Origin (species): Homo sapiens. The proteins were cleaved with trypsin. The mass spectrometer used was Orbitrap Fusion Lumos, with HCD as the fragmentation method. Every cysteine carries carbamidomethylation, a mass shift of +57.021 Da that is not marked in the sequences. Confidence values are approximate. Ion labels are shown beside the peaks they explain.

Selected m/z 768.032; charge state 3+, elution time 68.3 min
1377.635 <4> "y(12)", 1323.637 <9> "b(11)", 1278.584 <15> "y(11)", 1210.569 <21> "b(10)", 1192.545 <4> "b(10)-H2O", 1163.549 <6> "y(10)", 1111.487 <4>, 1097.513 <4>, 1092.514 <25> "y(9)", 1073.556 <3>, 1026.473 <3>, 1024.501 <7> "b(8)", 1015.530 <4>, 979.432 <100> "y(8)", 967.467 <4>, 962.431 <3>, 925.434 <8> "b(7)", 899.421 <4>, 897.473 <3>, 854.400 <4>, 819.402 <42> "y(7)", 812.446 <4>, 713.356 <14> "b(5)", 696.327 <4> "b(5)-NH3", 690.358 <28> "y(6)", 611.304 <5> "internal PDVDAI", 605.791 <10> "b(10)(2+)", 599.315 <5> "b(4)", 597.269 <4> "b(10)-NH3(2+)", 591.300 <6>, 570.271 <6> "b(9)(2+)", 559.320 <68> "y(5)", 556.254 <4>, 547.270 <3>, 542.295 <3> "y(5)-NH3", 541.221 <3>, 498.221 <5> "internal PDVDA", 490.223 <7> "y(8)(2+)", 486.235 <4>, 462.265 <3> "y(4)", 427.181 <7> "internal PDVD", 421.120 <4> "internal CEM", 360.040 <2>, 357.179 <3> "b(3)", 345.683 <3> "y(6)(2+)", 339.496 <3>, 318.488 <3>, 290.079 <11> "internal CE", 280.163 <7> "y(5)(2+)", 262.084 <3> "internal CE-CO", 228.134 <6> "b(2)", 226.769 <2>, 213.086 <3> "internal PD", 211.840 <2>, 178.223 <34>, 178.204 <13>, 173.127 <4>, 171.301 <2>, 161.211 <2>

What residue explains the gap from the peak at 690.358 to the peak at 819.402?
gap=129.044; residue=glutamate (E); residue mass=129.043

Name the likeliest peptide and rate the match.
LNEK(gg)NPDVDAICEMPSLSR
ID confidence: 99%

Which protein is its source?
DNA excision repair protein ERCC-6-like (ERCC6L, Q2NKX8), residues 345 to 363.

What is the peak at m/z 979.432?
What appears at m/z 979.432 is y(8), namely the last 8 residues (CEMPSLSR), charge 1+.